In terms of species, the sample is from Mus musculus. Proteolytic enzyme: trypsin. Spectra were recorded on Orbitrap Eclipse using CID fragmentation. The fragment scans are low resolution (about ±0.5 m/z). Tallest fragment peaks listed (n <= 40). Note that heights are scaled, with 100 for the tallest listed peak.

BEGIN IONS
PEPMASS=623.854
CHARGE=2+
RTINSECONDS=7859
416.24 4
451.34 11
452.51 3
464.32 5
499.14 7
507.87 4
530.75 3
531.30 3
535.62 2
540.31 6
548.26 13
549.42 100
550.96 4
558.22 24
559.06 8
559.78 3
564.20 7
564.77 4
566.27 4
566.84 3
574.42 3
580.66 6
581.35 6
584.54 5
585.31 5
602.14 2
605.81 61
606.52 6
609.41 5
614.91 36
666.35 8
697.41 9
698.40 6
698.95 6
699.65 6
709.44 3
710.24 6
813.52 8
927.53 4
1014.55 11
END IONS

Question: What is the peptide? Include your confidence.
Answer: (+304.21)-LTFFNSTL
Confidence in the match: 98%

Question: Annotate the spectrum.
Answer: y5 (581.35), b3 (666.35), b4 (813.52), b5 (927.53), b6 (1014.55), y4-H2O (416.24), y5-NH3 (564.20), precursor-H2O(2+) (614.91)

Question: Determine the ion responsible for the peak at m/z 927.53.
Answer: You are looking at b5 at m/z 927.53, which corresponds to the first 5 residues (LTFFN), charge 1+.

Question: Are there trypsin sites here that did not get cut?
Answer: Zero missed sites.

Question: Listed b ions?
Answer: b3, b4, b5 and b6.